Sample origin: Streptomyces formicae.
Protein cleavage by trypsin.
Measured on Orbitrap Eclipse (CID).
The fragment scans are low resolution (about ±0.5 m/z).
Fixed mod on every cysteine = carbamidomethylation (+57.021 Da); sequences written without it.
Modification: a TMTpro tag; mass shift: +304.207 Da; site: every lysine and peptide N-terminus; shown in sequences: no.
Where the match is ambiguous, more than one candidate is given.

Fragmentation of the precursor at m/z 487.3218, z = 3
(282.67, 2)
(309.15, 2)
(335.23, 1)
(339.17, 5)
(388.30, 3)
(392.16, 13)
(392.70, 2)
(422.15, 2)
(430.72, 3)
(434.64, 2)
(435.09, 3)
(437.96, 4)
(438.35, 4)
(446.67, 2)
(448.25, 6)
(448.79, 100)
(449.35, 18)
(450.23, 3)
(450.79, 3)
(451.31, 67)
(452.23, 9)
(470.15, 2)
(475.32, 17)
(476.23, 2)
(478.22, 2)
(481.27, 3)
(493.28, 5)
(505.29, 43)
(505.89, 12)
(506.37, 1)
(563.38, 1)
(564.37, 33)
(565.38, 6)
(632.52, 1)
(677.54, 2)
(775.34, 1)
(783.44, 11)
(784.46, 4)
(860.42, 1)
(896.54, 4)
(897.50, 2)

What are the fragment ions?
ion	m/z
y1+	451.31
y2+	564.37
y2++	282.67
y3+	677.54
y6++	493.28
b2+	475.32
b5+	783.44
b5++	392.16
b6+	896.54
b6++	448.79
b7++	505.29
y1+ isotope	452.23
b2+ isotope	476.23
y2+ isotope	565.38
b5+ isotope	784.46
b6+ isotope	897.50

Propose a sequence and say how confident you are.
- GLPPNLLK: very high, 99%

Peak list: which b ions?
b2, b5, b6 and b7.

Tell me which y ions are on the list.
y1, y2, y3 and y6.

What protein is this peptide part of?
Oligopeptide transport system permease protein OppB (KY5_5214, A0A291QF49), residues 294 to 301.

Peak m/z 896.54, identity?
The signal at m/z 896.54 is annotated b6+: the first 6 residues (GLPPNL), charge 1+.